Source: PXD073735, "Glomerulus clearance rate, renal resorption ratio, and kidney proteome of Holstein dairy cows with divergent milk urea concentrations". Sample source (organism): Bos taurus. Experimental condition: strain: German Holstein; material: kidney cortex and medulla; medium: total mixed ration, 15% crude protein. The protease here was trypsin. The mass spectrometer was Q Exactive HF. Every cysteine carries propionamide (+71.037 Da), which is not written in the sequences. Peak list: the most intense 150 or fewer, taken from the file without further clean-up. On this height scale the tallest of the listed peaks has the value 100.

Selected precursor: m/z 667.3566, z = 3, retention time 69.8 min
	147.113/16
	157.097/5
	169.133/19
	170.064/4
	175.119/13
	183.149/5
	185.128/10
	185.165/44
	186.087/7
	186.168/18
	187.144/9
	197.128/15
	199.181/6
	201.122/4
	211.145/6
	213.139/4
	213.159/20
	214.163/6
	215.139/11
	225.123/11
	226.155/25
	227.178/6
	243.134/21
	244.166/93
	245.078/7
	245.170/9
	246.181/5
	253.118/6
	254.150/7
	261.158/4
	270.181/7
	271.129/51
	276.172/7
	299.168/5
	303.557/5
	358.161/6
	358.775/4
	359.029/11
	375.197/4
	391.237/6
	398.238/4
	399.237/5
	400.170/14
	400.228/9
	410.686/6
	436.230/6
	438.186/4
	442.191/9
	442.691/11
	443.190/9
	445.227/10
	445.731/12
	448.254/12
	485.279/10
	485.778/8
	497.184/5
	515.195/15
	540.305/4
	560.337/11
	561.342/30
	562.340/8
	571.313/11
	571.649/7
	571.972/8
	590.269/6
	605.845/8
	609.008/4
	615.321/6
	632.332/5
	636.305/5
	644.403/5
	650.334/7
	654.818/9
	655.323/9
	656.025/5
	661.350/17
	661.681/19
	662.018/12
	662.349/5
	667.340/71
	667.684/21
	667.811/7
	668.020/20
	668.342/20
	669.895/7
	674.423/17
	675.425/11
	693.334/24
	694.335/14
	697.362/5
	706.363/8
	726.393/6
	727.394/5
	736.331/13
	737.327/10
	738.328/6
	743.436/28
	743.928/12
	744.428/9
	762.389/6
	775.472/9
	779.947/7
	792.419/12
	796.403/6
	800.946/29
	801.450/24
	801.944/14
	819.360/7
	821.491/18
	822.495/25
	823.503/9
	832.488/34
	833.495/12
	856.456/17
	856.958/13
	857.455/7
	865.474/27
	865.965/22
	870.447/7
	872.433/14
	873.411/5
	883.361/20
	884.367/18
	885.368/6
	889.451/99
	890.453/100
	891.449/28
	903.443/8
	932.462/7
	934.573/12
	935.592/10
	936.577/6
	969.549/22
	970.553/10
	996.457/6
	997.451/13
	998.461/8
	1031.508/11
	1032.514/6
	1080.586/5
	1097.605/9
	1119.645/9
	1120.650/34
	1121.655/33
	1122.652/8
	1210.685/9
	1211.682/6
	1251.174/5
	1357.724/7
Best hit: (fo)-ELEDFKLQHGTILGFPK
Est. probability: 0.85
Next best: none close
PTMs: formylation on the N-terminus | Mass error: +3.2 ppm | Taxon: Bos taurus | Measured neutral mass: 1999.048 Da | Order taken from the database: E1-L2
Explained peaks: y1 147.113; y2-H2O 226.155; a2 243.134; y2 244.166; y2 iso1 245.170; b2-H2O 253.118; b2 271.129; LED internal 358.161; y3 391.237; b3 400.170; LQHG internal 436.230; y4 448.254; y9++ 485.279; y9++ iso1 485.778; b4-H2O 497.184; b4 515.195; y10-H2O++ 540.305; y5 561.342; y5 iso1 562.340; y11++ 605.845; b11-H2O++ 654.818; b11-H2O++ iso1 655.323; p-H2O+++ 661.350; p-H2O+++ iso1 661.681; p-H2O+++ iso2 662.018; p-H2O+++ iso3 662.349; y12++ 669.895; y6 674.423; y6 iso1 675.425; y13++ 743.436; y7 775.472; y14-NH3++ 792.419; b14-H2O++ 796.403; y14++ 800.946; y14++ iso1 801.450; y8 832.488; y8 iso1 833.495; y15-H2O++ 856.456; y15-H2O++ iso1 856.958; y15-H2O++ iso2 857.455; y15++ 865.474; b15-NH3++ 870.447; b7 903.443; y9 969.549; y9 iso1 970.553; b8 1031.508; b8 iso1 1032.514; y10-NH3 1080.586; y10 1097.605; y11 1210.685; y11 iso1 1211.682